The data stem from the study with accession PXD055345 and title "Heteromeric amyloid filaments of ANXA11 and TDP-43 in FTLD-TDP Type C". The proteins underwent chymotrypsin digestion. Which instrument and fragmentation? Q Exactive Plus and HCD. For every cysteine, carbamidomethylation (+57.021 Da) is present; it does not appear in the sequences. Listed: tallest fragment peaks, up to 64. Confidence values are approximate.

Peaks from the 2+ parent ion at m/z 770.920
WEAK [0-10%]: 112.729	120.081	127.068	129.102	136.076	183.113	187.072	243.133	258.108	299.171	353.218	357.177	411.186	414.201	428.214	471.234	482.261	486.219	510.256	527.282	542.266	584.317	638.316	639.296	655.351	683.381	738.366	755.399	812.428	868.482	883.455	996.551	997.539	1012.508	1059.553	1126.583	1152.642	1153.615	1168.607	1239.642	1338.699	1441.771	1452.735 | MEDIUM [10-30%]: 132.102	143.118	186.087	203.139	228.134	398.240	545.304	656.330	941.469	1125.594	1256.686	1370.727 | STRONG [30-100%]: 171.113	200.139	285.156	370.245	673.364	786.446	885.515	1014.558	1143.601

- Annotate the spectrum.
  132.102 -> y_1, 143.118 -> a_2, 171.113 -> b_2, 186.087 -> internal AN, 187.072 -> internal GE, 200.139 -> internal NI-CO, 203.139 -> y_2, 228.134 -> internal NI, 243.133 -> internal IE, 258.108 -> internal GEA, 285.156 -> b_3, 299.171 -> internal ANI, 357.177 -> internal NIE, 370.245 -> a_4, 398.240 -> b_4, 428.214 -> internal ANIE, 471.234 -> internal QRGE, 486.219 -> internal NIEE, 510.256 -> b_5-NH3, 527.282 -> b_5, 545.304 -> y_5, 638.316 -> b_6-H2O, 639.296 -> b_6-NH3, 655.351 -> y_6-H2O, 656.330 -> b_6, 673.364 -> y_6, 738.366 -> b_7-NH3, 755.399 -> b_7, 786.446 -> y_7, 868.482 -> b_8, 885.515 -> y_8, 997.539 -> y_9-NH3, 1014.558 -> y_9, 1125.594 -> y_10-H2O, 1126.583 -> y_10-NH3, 1143.601 -> y_10, 1152.642 -> b_10, 1256.686 -> y_11, 1338.699 -> b_12, 1370.727 -> y_12, 1441.771 -> y_13

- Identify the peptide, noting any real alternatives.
  VANIEEVLQRGEAL (99%)

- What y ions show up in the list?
  y1, y2, y5, y6, y7, y8, y9, y10, y11, y12 and y13.

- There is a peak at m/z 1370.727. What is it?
  Identity of m/z 1370.727: y_12 - the last 12 residues (NIEEVLQRGEAL), charge 1+.

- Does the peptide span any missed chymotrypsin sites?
  Yes, 1; the enzyme did not cut after L8.

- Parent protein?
  Vesicle-trafficking protein SEC22b (SEC22B, O75396), residues 150 to 163.